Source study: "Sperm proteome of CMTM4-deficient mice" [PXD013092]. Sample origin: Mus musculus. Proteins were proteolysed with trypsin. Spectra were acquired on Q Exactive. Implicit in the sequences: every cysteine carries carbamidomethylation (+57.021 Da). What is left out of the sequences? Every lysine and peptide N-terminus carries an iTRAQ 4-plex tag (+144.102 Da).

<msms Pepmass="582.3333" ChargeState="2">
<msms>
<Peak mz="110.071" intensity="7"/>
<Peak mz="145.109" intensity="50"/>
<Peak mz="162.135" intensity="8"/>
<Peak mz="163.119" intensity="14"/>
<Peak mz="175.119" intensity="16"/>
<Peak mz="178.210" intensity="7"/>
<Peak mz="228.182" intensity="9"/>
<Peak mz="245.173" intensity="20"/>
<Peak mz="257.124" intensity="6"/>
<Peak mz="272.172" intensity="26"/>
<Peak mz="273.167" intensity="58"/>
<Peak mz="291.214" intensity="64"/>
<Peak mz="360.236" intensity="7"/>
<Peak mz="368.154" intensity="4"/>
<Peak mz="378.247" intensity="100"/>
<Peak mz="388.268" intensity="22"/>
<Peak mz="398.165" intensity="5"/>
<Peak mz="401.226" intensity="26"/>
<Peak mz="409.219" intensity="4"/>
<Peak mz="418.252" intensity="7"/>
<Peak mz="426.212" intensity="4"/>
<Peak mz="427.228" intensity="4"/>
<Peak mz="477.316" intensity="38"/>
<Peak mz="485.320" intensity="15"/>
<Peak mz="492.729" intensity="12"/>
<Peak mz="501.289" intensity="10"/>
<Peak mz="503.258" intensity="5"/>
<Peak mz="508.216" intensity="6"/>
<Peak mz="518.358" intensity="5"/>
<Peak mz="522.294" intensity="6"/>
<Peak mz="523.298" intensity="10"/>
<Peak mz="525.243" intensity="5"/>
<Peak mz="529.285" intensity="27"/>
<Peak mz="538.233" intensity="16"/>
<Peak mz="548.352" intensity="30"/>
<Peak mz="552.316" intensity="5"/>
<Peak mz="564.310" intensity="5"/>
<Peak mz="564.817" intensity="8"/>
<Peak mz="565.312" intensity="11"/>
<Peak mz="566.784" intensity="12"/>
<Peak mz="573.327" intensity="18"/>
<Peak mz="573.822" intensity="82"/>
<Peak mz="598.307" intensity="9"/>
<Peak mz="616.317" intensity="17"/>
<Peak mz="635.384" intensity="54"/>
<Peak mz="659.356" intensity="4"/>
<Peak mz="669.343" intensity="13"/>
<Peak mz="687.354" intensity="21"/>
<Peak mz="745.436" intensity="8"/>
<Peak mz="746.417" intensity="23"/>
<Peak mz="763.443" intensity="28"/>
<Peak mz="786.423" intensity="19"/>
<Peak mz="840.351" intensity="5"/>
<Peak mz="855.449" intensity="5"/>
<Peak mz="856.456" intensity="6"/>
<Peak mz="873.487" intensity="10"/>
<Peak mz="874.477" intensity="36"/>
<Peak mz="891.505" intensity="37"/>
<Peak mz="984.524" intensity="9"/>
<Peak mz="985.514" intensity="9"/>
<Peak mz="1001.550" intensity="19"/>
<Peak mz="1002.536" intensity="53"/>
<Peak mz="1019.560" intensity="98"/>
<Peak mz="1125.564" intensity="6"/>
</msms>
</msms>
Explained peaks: 291.214 [y1] | 378.247 [y2] | 477.316 [y3] | 548.352 [y4] | 635.384 [y5] | 763.443 [y6] | 891.505 [y7] | 273.167 [b1] | 401.226 [b2] | 529.285 [b3] | 616.317 [b4] | 687.354 [b5] | 786.423 [b6] | 360.236 [y2-H2O] | 745.436 [y6-H2O] | 746.417 [y6-NH3] | 873.487 [y7-H2O] | 874.477 [y7-NH3] | 598.307 [b4-H2O] | 669.343 [b5-H2O] | 855.449 [b7-H2O] | 245.173 [a1] | 501.289 [a3] | 659.356 [a5] | 573.327 [prec-H2O(2+)] | 573.822 [prec-NH3(2+)] | 257.124 [internal QQ] | 145.109 [intact tag]
Match: QQQSAVSK - 99%
Formula: C43[13C]6H86N14[15N]2O16 | Monoisotopic mass: 1162.6550 Da | Matched intensity: 64% | Backbone bonds with an ion: 7 of 7 | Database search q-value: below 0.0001 | From protein: Syndetin (Vps50, Q8CI71) | Protein positions: 95-102 | Organism: Mus musculus | Observed mass: 1162.652 Da | Residues whose order the peaks leave open: none